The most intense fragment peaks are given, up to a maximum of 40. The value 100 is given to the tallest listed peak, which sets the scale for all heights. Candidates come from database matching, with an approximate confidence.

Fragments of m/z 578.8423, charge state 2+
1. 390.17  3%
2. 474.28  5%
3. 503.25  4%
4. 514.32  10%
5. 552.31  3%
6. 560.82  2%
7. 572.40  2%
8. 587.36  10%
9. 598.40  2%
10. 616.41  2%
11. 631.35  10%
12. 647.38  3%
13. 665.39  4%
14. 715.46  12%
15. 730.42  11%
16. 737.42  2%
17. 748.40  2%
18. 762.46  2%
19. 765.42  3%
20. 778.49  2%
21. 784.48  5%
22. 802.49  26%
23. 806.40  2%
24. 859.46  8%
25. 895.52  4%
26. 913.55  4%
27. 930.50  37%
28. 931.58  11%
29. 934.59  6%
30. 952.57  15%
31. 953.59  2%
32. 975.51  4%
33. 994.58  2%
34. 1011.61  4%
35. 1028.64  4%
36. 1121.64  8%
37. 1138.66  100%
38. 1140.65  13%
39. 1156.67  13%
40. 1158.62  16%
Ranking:
#1 EPKSKLLRW | 99%
Modified residues: none
Calculated monoisotopic mass: 1155.6764 Da
Cleavages seen: 5 of 8
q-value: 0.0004
Protein: Inositol hexakisphosphate kinase 2 (IP6K2, Q9UHH9)
Protein positions: 105-113
Organism: Homo sapiens
Measured neutral mass: 1155.670 Da
Order not fixed by the main ion series: P2-K3, L7-W9
Marked peaks: {"474.28": "y3", "514.32": "y8^2+", "552.31": "b5-18", "587.36": "y4", "665.39": "b6-18", "715.46": "y5", "778.49": "b7-18", "784.48": "y6-18", "802.49": "y6", "913.55": "y7-17", "934.59": "b8-18", "1156.67": "p"}
Likely co-fragmented peptide: EVAEVKISHF (2+), giving y3 390.17, y4 503.25, y5 631.35, y6 730.42, y7 859.46, y8 930.50

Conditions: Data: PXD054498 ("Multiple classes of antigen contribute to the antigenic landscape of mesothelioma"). The material is from Homo sapiens. Recorded for this sample: material: pleural effusion cells; clinical group: epithelioid malignant pleural mesothelioma; extract: HLA class I peptides (W6/32 immunoprecipitation). No digest: the peptides were measured without adding a protease. Analysis was carried out on Bruker Daltonics timsTOF series.